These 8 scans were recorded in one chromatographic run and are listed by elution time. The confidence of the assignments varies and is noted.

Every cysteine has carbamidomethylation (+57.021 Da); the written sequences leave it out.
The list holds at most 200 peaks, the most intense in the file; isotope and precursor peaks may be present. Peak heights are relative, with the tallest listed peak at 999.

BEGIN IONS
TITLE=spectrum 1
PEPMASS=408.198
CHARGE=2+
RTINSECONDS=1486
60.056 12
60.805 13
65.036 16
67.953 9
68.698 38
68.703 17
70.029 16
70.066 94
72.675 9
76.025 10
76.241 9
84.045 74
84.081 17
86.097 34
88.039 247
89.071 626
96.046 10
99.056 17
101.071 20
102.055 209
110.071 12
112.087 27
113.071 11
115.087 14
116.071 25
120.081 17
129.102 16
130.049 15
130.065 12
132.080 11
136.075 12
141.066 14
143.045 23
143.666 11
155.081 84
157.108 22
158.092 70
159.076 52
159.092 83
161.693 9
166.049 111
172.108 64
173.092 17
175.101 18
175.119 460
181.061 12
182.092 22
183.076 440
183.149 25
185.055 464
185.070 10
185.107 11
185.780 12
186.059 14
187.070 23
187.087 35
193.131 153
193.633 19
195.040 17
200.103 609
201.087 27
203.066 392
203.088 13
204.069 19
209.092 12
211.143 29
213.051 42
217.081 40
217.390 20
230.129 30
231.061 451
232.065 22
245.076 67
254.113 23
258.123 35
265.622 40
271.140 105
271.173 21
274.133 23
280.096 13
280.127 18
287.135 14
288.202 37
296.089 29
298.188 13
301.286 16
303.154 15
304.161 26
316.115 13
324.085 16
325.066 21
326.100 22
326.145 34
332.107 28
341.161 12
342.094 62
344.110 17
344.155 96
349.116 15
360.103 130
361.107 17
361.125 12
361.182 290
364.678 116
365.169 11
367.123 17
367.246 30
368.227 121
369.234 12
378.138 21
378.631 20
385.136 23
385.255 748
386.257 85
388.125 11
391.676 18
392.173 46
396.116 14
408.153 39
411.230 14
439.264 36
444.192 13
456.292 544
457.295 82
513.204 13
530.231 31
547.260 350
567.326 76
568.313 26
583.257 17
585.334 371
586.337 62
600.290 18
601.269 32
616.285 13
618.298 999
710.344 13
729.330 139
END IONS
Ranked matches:
1. DDEAPLR: 99%
Observed mass: 814.381 Da
Order not shown by the fragments: none
Annotation: Imm-P = 70.066, Imm-E-H2O = 84.045, Imm-L/I = 86.097, a1+ = 88.039, Imm-E = 102.055, Imm-R-NH3 = 112.087, y1-H2O+ = 157.108, y1-NH3+ = 158.092, y1+ = 175.119, a2+ = 203.066, a2+ M+1 = 204.069, b2-H2O+ = 213.051, b2+ = 231.061, b2+ M+1 = 232.065, y2-NH3+ = 271.173, y2+ = 288.202, internal-DEA = 316.115, a3+ = 332.107, b3-H2O+ = 342.094, b3+ = 360.103, b3+ M+1 = 361.107, y3-H2O+ = 367.246, y3-NH3+ = 368.227, y3-NH3+ M+1 = 369.234, y3+ = 385.255, y3+ M+1 = 386.257, y4-NH3+ = 439.264, y4+ = 456.292, y4+ M+1 = 457.295, y5-H2O+ = 567.326, y5-NH3+ = 568.313, y5+ = 585.334, y5+ M+1 = 586.337

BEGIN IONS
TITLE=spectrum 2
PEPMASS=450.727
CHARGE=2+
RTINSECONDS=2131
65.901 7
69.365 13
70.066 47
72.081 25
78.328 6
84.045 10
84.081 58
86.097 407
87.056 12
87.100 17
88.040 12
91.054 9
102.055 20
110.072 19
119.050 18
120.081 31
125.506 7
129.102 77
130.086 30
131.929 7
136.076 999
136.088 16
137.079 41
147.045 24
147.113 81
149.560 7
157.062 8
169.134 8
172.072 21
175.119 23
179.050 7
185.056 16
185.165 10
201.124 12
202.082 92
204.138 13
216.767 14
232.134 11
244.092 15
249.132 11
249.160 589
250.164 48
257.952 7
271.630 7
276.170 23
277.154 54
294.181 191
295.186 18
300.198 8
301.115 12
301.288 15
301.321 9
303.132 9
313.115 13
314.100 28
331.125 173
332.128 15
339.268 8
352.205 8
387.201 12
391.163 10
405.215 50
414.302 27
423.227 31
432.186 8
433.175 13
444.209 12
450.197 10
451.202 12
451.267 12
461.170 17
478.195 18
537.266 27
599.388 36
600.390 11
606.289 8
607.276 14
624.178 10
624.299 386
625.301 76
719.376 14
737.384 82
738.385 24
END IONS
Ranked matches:
1. YISNEFK: 99%
Observed mass: 899.439 Da
Order not shown by the fragments: none
Annotation: Imm-E-H2O = 84.045, Imm-K-NH3 = 84.081, Imm-L/I = 86.097, Imm-N = 87.056, Imm-L/I M+1 = 87.100, Imm-E = 102.055, Imm-F = 120.081, y1-H2O+ = 129.102, y1-NH3+ = 130.086, Imm-Y = 136.076, Imm-Y M+1 = 137.079, y1+ = 147.113, internal-IS = 201.124, internal-SN = 202.082, internal-NE = 244.092, a2+ = 249.160, a2+ M+1 = 250.164, y2-H2O+ = 276.170, b2+ = 277.154, y2+ = 294.181, y2+ M+1 = 295.186, internal-SNE-H2O = 313.115, internal-SNE = 331.125, internal-SNE M+1 = 332.128, internal-NEF = 391.163, y3-H2O+ = 405.215, y3+ = 423.227, internal-ISNE = 444.209, internal-SNEF = 478.195, y4+ = 537.266, y5-H2O+ = 606.289, b5+ = 607.276, y5+ = 624.299, y5+ M+1 = 625.301, y6-H2O+ = 719.376, y6+ = 737.384, y6+ M+1 = 738.385

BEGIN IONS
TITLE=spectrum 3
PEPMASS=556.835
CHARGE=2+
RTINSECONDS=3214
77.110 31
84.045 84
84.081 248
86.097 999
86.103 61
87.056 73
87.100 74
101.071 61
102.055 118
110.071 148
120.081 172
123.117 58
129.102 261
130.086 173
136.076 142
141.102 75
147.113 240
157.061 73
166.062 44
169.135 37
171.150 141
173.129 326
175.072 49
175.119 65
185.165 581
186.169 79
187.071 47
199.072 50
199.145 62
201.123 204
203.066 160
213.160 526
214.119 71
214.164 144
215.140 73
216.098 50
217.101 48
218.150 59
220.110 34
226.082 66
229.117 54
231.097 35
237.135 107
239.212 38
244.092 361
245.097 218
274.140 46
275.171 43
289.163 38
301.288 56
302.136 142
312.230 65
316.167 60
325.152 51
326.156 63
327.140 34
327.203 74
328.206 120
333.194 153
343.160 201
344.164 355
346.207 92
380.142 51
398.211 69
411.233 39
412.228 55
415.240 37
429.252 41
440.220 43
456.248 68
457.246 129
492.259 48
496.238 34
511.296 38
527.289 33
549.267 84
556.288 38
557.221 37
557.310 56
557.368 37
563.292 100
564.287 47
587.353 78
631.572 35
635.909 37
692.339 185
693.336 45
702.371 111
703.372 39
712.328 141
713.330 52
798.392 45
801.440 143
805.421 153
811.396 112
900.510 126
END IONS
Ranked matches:
1. VLVVDIQAQK: 99%
Observed mass: 1111.655 Da
Order not shown by the fragments: V1-L2, I6-Q7
Annotation: Imm-Q-NH3 = 84.045, Imm-K-NH3 = 84.081, Imm-L/I = 86.097, Imm-L/I M+1 = 87.100, Imm-Q = 101.071, y1-H2O+ = 129.102, y1-NH3+ = 130.086, y1+ = 147.113, a2+ = 185.165, a2+ M+1 = 186.169, b2+ = 213.160, b2+ M+1 = 214.164, y2+ = 275.171, b3+ = 312.230, y3+ = 346.207, internal-VDIQ = 456.248, y4-NH3+ = 457.246, y5+ = 587.353, y6+ = 702.371, y6+ M+1 = 703.372, y7+ = 801.440, y8+ = 900.510
Likely interfering peptide: SDVVYTDWK (2+, m/z 556.77): b2+ = 203.066, b3+ = 302.136, y2+ = 333.194, y4+ = 549.267, y5+ = 712.328, y6+ = 811.396

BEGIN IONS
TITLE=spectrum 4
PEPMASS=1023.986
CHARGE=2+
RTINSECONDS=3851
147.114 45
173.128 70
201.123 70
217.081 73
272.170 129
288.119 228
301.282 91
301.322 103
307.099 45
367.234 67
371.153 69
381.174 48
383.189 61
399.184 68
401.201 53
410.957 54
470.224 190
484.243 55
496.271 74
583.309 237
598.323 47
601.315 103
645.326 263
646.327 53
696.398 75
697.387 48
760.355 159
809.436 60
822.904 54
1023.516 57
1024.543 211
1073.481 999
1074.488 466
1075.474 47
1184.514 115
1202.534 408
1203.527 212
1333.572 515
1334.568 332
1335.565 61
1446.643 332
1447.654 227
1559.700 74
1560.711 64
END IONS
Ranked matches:
1. TVSEALLMEPTDDGNTTPR: 90%
Observed mass: 2045.957 Da
Order not shown by the fragments: T1-V2, S3-L6, P10-D12, G14-T17, P18-R19
Annotation: a2+ = 173.128, b2+ = 201.123, internal-SE = 217.081, y2+ = 272.170, internal-SEA = 288.119, b4-H2O+ = 399.184, internal-SEAL = 401.201, b5-H2O+ = 470.224, b6-H2O+ = 583.309, b6+ = 601.315, y6+ = 645.326, y6+ M+1 = 646.327, b7-H2O+ = 696.398, y7+ = 760.355, y10+ = 1073.481, y10+ M+1 = 1074.488, y11-H2O+ = 1184.514, y11+ = 1202.534, y11+ M+1 = 1203.527, y12+ = 1333.572, y12+ M+1 = 1334.568, y12+ M+2 = 1335.565, y13+ = 1446.643, y13+ M+1 = 1447.654

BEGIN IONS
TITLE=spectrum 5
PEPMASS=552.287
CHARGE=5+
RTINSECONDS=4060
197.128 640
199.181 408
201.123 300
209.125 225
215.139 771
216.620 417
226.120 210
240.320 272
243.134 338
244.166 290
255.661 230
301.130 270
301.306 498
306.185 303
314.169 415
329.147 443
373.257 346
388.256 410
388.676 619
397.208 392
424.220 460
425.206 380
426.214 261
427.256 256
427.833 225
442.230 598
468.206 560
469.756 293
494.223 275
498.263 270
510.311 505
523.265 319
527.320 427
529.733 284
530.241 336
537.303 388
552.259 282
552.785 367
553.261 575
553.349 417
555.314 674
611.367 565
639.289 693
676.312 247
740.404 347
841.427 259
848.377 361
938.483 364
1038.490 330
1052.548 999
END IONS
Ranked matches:
1. QAELLLPGAEFHHYVGGPTETHVVR: 90%
Observed mass: 2756.399 Da
Order not shown by the fragments: Q1-E3, L6-V15, P18-T19, V23-R25
Annotation: internal-PGA = 226.120, y4++ = 255.661, y5++ = 306.185, internal-AEL = 314.169, b3+ = 329.147, y3+ = 373.257, b4-H2O+ = 424.220, b4-NH3+ = 425.206, internal-AELL = 427.256, b4+ = 442.230, y8++ = 469.756, y9++ = 498.263, y4+ = 510.311, a5+ = 527.320, b5-H2O+ = 537.303, b5+ = 555.314, y5+ = 611.367, internal-PGAEFH = 639.289, y6+ = 740.404, y10+ = 1052.548

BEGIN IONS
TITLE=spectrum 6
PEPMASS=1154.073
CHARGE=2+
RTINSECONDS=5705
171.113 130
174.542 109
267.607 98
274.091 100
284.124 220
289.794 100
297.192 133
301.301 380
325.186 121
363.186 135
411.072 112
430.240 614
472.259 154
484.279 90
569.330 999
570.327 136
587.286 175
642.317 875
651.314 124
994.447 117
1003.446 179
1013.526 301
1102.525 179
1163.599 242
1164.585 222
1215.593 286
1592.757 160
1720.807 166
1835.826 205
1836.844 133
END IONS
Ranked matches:
1. FPGAVDGATYILVM[Oxidation]VDPDAPSR: 90%
Observed mass: 2306.131 Da
Order not shown by the fragments: F1-V5, G7-I11, M14-D16, P17-D18, A19-R22
Annotation: internal-PDA = 284.124, internal-PGAV = 325.186, y4+ = 430.240, b5+ = 472.259, b6+ = 587.286, y6+ = 642.317, y9+ = 1003.446, y10+ = 1102.525, y11+ = 1215.593

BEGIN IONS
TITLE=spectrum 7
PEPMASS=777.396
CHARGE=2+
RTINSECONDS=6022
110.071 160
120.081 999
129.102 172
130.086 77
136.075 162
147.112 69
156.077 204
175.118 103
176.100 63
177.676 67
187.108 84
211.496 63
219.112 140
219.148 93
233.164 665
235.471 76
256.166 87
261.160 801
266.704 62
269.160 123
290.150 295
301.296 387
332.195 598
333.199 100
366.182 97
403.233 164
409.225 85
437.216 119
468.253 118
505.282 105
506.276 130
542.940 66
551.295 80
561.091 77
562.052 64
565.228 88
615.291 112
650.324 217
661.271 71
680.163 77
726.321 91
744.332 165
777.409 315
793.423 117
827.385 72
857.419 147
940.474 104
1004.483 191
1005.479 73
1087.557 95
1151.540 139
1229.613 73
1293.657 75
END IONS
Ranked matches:
1. LFAAFFLEM[Oxidation]AQLH: 99%
Observed mass: 1552.777 Da
Order not shown by the fragments: L1-F2, A10-Q11
Annotation: Imm-H = 110.071, Imm-F = 120.081, y1+ = 156.077, internal-FA = 219.112, a2+ = 233.164, b2+ = 261.160, y2+ = 269.160, internal-FAA = 290.150, b3+ = 332.195, b3+ M+1 = 333.199, internal-AFF = 366.182, b4+ = 403.233, internal-FAAF = 437.216, y4+ = 468.253, y5-CH4SO+ = 551.295, y5+ = 615.291, y6-H2O+ = 726.321, y6+ = 744.332, y7-CH4SO+ = 793.423, y7+ = 857.419, y8+ = 1004.483, y8+ M+1 = 1005.479, y9-CH4SO+ = 1087.557, y9+ = 1151.540

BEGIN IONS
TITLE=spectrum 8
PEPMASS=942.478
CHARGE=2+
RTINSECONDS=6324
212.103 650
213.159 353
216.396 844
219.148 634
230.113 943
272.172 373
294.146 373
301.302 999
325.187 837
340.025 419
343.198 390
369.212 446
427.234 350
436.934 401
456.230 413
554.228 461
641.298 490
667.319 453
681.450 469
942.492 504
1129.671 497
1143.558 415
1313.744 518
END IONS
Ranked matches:
1. GATIVDALDTLFIM[Oxidation]EMK: 75%
2. GATIVDALDTLFIMEM[Oxidation]K: 15%
Observed mass: 1882.941 Da
Annotation, taking the likeliest candidate: b3-H2O+ = 212.103, b3+ = 230.113, b4-H2O+ = 325.187, b4+ = 343.198, y4+ = 554.228, y5+ = 667.319, y9+ = 1143.558

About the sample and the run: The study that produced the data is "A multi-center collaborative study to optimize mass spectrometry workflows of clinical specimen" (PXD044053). The sample originates from Homo sapiens. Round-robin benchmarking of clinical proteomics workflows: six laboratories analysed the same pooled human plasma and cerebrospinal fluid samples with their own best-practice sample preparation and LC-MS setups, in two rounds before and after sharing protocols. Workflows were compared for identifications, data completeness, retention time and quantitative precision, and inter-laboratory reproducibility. Digestion protease: trypsin. The method of fragmentation was HCD.